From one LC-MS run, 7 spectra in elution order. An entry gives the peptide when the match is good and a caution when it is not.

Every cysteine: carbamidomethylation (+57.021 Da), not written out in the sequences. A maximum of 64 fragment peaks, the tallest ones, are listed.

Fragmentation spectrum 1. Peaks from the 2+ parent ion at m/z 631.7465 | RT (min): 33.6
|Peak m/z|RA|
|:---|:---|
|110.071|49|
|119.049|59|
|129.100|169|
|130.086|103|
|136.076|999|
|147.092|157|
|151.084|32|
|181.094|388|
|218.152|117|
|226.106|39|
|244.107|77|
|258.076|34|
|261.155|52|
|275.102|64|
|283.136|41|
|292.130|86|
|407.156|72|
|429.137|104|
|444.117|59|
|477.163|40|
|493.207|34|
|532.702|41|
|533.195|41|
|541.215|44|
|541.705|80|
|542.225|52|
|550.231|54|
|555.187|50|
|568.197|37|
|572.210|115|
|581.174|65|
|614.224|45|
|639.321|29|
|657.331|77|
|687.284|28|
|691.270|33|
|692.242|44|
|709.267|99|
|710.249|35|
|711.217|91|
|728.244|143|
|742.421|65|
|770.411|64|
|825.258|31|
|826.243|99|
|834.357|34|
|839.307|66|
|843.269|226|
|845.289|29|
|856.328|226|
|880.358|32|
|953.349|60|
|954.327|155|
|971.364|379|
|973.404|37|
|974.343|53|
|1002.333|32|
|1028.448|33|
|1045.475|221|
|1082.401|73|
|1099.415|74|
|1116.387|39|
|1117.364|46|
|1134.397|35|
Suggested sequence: YQDFHCENK with a sodium ion in place of a proton (+21.982 Da); the site is not settled
Match probability: 90%
From protein: Uncharacterized protein (CKM354_000434500, A0A9P3FBE7)
Identified fragments:
261.155: y2
572.210: y4
709.267: y5
856.328: y6
971.364: y7
1099.415: y8
292.130: b2
407.156: b3
691.270: b5
1002.333: b7
1116.387: b8
129.100: y1-H2O
130.086: y1-NH3
555.187: y4-NH3
692.242: y5-NH3
839.307: y6-NH3
953.349: y7-H2O
954.327: y7-NH3
1082.401: y8-NH3
541.215: y8-H2O^2
541.705: y8-NH3^2
275.102: b2-NH3
974.343: a7
110.071: H immonium
136.076: Y immonium

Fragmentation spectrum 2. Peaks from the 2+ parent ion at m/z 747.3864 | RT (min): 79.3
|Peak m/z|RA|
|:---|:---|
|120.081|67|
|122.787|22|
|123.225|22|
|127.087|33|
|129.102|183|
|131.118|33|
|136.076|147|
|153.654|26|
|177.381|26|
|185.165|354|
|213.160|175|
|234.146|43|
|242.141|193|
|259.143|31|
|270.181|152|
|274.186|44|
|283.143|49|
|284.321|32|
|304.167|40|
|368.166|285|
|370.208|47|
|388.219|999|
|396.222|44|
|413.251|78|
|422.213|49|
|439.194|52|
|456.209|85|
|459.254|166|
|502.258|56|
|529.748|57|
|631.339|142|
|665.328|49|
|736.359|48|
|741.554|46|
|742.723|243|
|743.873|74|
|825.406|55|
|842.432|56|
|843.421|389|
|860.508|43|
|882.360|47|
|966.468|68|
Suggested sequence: IVGFYAPN[Deamidated]TAAPGSK
Match probability: 90%
From protein: Uncharacterized protein (CKM354_000493300, A0A9P3CCC4)
Identified fragments:
234.146: y2
388.219: y4
459.254: y5
631.339: y7
843.421: y9
422.213: y9^2
213.160: b2
270.181: b3
129.102: y1-H2O
370.208: y4-H2O
825.406: y9-H2O
185.165: a2
304.167: int VGF
439.194: int GFYA
456.209: int PN[Deamidated]TAA
120.081: F immonium
136.076: Y immonium

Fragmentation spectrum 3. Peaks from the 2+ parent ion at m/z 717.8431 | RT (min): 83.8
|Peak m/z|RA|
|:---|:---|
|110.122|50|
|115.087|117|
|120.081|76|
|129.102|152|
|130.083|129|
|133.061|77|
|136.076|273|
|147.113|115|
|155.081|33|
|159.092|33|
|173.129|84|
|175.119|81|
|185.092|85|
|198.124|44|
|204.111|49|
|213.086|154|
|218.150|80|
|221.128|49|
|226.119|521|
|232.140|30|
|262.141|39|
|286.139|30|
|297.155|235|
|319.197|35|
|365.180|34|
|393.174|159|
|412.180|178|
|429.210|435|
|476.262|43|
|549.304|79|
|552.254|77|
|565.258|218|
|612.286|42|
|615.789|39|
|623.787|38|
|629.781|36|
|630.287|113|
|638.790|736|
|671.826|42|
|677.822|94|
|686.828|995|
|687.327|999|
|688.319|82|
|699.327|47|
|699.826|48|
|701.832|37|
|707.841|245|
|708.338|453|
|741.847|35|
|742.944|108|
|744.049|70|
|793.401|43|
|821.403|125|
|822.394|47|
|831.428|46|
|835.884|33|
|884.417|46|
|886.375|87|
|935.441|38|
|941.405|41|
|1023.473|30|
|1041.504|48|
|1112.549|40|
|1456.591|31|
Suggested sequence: unknown

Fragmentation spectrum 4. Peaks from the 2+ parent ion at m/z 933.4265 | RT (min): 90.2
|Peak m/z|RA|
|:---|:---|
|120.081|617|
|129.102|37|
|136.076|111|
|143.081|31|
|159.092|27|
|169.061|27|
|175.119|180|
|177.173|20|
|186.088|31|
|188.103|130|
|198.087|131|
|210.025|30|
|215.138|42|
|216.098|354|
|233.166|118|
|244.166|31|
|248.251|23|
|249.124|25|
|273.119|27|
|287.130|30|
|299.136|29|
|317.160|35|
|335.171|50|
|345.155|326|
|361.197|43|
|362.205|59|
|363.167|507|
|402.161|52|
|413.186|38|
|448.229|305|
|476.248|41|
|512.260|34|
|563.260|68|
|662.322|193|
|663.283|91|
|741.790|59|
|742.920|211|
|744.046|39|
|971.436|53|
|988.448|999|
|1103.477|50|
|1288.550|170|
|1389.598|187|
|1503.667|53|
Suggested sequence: NTFITGQDPNDVDSWR at M+1
Match probability: 99%
Identified fragments:
175.119: y1
361.197: y2
448.229: y3
563.260: y4
662.322: y5
988.448: y8
1103.477: y9
1288.550: y11
1389.598: y12
216.098: b2
363.167: b3
476.248: b4
198.087: b2-H2O
345.155: b3-H2O
188.103: a2
335.171: a3
186.088: int GQ
215.138: int IT
249.124: int TF
362.205: int TFI
402.161: int TGQD
120.081: F immonium
159.092: W immonium

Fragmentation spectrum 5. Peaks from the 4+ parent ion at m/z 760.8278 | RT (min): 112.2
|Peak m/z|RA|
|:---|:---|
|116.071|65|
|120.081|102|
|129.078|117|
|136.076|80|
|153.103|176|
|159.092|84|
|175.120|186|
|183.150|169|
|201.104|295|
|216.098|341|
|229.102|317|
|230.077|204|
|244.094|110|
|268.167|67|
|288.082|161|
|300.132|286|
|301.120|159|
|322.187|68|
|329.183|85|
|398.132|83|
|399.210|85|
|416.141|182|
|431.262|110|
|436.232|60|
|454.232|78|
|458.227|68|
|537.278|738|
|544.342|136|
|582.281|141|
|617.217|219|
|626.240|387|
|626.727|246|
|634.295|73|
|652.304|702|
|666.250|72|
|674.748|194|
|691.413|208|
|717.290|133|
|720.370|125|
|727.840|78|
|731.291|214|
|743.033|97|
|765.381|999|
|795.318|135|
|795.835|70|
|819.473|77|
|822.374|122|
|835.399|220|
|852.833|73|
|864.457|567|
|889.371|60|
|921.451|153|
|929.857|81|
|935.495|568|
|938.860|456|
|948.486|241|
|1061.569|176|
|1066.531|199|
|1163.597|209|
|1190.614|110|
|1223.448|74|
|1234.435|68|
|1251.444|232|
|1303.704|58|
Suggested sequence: NAWGHHACCSAPIGADGDPMAVLDTNFR
Match probability: 90%
From protein: Glucose-methanol-choline oxidoreductase N-terminal domain-containing protein (CKM354_000002600, A0A9P3FBG3)
Identified fragments:
175.120: y1
322.187: y2
436.232: y3
537.278: y4
652.304: y5
765.381: y6
864.457: y7
935.495: y8
1066.531: y9
1163.597: y10
795.835: b15^2
634.295: y5-H2O
921.451: y18-H2O^2
666.250: b12-H2O^2
244.094: int GAD
268.167: int PIG
288.082: int DGD
454.232: int PIGAD
120.081: F immonium
159.092: W immonium

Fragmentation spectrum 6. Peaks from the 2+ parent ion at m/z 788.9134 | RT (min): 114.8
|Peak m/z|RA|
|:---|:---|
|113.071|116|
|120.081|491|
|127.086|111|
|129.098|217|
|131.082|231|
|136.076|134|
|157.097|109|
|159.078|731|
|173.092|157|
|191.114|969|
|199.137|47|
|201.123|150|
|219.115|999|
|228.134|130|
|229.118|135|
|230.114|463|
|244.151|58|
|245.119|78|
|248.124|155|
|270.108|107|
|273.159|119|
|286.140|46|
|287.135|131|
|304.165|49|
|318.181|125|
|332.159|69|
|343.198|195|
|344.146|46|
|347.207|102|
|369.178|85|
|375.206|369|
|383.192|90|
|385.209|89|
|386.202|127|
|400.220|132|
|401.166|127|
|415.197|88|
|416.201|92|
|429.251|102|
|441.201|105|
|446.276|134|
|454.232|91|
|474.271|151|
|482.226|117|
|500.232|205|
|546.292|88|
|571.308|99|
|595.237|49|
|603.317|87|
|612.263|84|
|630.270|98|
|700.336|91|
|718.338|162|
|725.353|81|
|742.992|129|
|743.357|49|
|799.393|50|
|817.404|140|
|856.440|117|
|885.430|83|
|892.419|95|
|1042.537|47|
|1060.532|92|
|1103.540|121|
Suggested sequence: TNLELLDETVCLR at M+1
Match probability: 30%
Identified fragments:
892.419: y7
571.308: b5
441.201: b4-NH3

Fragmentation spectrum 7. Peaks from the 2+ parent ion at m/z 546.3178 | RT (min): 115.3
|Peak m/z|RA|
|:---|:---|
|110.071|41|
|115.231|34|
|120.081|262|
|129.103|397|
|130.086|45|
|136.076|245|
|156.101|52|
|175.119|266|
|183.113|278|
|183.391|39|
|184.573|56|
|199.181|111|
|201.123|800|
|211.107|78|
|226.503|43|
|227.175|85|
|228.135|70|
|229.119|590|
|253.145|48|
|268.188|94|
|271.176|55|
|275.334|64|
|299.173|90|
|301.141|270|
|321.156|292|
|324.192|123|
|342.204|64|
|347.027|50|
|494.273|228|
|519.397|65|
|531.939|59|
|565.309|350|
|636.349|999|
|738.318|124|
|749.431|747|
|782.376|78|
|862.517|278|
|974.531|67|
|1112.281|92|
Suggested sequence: EVILAAGVYR at M+1
Match probability: 99%
Identified fragments:
175.119: y1
494.273: y4
565.309: y5
636.349: y6
749.431: y7
862.517: y8
229.119: b2
342.204: b3
321.156: y2-NH3
211.107: b2-H2O
324.192: b3-H2O
201.123: a2
199.181: int IL-CO
227.175: int IL
228.135: int AGV
299.173: int AAGV
136.076: Y immonium

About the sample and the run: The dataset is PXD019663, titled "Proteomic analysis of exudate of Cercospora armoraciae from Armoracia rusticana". The sample was sourced from Cercospora armoraciae. Exudate collected after 20 days on PDA; cold acetone precipitation, urea/SDS solubilisation, DTT/iodoacetamide, filter-aided trypsin digestion; nano-LC C18 120 min gradient on Q Exactive, data-dependent HCD MS/MS, label-free. Conditions of this sample: material: hyphal exudate droplets; medium: potato dextrose agar; time: 20 days growth. Enzyme: trypsin. Mass spectrometer used: Orbitrap Fusion Lumos.